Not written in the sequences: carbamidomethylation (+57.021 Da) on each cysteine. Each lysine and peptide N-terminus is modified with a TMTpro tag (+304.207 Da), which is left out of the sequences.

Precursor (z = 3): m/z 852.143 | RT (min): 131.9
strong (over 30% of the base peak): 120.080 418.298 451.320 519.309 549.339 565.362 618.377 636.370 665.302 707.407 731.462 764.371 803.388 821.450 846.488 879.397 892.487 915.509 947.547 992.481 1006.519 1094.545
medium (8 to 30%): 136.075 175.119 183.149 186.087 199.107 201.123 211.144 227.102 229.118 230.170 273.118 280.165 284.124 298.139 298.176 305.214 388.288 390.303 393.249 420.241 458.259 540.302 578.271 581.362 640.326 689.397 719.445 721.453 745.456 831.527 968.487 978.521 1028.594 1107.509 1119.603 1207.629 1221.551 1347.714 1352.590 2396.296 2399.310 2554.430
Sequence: DVVLDCLLDFLPEGVNK
P(correct): 99%
Modifications: only the fixed ones
Elemental formula: C103[13C]14H190N22[15N]4O34S
Intensity explained: 34%
Bonds covered: 12 of 16
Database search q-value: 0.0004
Protein match: Terminal nucleotidyltransferase 5A (Tent5a, D3Z5S8)
Position in protein: 164-180
Observed mass: 2553.407 Da
Assigned peaks: imm. F (120.080), int. PEG (284.124), intact tag (305.214), b1 (420.241), y1 (451.320), b2 (519.309), y2 (565.362), b3 (618.377), y4 (721.453), b4 (731.462), b5 (846.488), y6 (947.547), a6 (978.521), b6 (1006.519), b7 (1119.603), b9 (1347.714)

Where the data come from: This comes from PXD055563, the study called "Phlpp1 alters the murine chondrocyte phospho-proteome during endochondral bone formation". The origin of the sample is Mus musculus. Sample details: material: chondrocytes; extract: total protein (unenriched); fraction: 08. Peptides were generated by digestion with trypsin. MS/MS acquired on Orbitrap Fusion Lumos.